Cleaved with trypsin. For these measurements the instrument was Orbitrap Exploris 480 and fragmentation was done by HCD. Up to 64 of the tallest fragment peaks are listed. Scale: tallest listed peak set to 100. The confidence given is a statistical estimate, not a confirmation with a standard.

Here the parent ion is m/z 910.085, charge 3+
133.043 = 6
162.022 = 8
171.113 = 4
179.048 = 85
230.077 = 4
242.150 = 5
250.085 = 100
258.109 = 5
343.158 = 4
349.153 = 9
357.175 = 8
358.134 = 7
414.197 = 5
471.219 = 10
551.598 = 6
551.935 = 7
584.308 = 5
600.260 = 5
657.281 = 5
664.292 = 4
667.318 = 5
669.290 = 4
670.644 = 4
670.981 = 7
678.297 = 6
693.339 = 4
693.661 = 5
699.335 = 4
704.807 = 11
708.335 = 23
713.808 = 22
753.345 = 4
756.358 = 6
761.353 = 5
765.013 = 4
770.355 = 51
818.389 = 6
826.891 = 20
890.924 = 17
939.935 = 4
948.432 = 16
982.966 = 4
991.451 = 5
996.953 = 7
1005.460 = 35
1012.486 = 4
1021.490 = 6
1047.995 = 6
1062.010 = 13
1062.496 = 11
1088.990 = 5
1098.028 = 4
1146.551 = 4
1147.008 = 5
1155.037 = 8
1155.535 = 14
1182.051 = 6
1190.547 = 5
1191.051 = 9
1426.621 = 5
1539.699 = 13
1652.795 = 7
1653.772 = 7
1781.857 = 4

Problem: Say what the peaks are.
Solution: 179.05 is y1 | 250.09 is y2 | 349.15 is y3 | 1021.49 is b10 | 678.30 is b13(2+) | 1426.62 is b14 | 713.81 is b14(2+) | 1539.70 is b15 | 770.36 is b15(2+) | 1652.80 is b16 | 826.89 is b16(2+) | 890.92 is b17(2+) | 948.43 is b18(2+) | 1005.46 is b19(2+) | 1062.01 is b20(2+) | 1155.04 is b22(2+) | 1190.55 is b23(2+) | 753.35 is b8-18 | 669.29 is b13-18(2+) | 704.81 is b14-18(2+) | 761.35 is b15-18(2+) | 818.39 is b16-17(2+) | 939.94 is b18-17(2+) | 996.95 is b19-17(2+) | 1088.99 is b21-17(2+) | 1182.05 is b23-17(2+) | 171.11 is a2 | 230.08 is internal-DN | 242.15 is internal-LQ | 258.11 is internal-ADA | 343.16 is internal-DNI | 357.18 is internal-LQD | 358.13 is internal-QDN | 414.20 is internal-DNIA | 471.22 is internal-LQDN | 133.04 is immonium C(cam) | 1155.54 is b22(2+) isotope | 1191.05 is b23(2+) isotope

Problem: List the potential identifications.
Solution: TPGAVNAC(cam)HLSC(cam)SALLQDNIADAVAC(cam)
Confidence in the match: almost certain
Alternative assignments: none found